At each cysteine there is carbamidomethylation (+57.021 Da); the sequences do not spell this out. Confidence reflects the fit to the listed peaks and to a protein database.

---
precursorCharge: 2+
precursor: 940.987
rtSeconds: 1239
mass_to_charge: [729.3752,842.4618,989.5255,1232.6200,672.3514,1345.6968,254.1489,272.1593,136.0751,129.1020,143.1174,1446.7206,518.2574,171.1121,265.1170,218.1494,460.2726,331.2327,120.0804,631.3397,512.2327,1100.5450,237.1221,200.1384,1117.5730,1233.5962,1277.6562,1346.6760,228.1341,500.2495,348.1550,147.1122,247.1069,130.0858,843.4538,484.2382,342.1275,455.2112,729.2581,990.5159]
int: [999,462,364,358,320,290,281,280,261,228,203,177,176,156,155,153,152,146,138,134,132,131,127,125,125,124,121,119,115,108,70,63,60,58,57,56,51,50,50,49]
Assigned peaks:
| m/z | ion |
|---|---|
| 147.11 | y1 |
| 218.15 | y2 |
| 331.23 | y3 |
| 460.27 | y4 |
| 672.35 | y6 |
| 729.38 | y7 |
| 842.46 | y8 |
| 989.53 | y9 |
| 1117.57 | y10 |
| 1232.62 | y11 |
| 1345.70 | y12 |
| 171.11 | b2 |
| 272.16 | b3 |
| 129.10 | y1-H2O |
| 130.09 | y1-NH3 |
| 200.14 | y2-H2O |
| 1100.55 | y10-NH3 |
| 254.15 | b3-H2O |
| 518.26 | b5-H2O |
| 631.34 | b6-H2O |
| 143.12 | a2 |
| 237.12 | internal-TY-CO |
| 247.11 | internal-TY-H2O |
| 265.12 | internal-TY |
| 342.13 | internal-PDE |
| 455.21 | internal-PDEI |
| 120.08 | imm F |
| 136.08 | imm Y |
Top candidate: GLTYTLDQFLGPDEIAK
P(correct): 0.99
Modified residues: none
Calculated monoisotopic mass: 1879.9567 Da
Explained intensity: 84%
Bond coverage: 13 of 16
Order not shown by the fragments: G1-L2, Y4-T5, P12-D13

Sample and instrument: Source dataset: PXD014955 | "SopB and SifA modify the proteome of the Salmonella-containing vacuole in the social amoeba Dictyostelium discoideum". Species in the dataset: Dictyostelium discoideum and Salmonella enterica subsp. enterica serovar Typhimurium str. 14028S. Sample conditions: fraction: gel slice 7. The digesting enzyme was trypsin. Mass spectrometer: Q Exactive. Fragmentation method: HCD.